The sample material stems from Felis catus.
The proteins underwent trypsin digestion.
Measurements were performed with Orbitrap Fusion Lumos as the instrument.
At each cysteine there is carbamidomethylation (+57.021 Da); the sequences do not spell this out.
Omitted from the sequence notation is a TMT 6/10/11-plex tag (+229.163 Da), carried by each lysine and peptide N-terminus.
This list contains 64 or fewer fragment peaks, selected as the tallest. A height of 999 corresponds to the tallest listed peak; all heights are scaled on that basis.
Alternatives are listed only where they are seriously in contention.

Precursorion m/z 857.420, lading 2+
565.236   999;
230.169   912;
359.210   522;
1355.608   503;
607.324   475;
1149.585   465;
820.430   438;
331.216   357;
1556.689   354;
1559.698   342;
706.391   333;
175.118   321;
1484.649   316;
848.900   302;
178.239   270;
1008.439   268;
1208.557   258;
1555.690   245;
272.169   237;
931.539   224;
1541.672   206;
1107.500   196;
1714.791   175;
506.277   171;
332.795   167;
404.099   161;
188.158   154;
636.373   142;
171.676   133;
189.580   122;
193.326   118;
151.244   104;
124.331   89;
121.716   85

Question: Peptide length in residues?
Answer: It has 12 residues.

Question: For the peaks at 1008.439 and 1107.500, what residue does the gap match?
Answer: The peaks are 99.061 apart, matching valine (V) with residue mass 99.068.

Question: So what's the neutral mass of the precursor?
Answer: The m/z less the proton mass (1.00728), all multiplied by 2, is 1712.825 Da.

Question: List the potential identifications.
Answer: EFTVNITDTCER
Estimated confidence: near certain, 99%
Close rivals: none found

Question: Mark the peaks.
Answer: 565.236 [y4]; 230.169 [tag ion]; 359.210 [b1]; 1355.608 [y11]; 607.324 [b3]; 1149.585 [b8]; 820.430 [b5]; 331.216 [a1]; 706.391 [b4]; 175.118 [y1]; 848.900 [precursor-NH3++]; 1008.439 [y8]; 1208.557 [y10]; 1107.500 [y9]; 506.277 [b2]

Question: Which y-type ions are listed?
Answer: y1, y4, y8, y9, y10 and y11.

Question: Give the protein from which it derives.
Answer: DnaJ heat shock protein family (Hsp40) member A3 (DNAJA3, A0ABI7WH61), residues 225 to 236.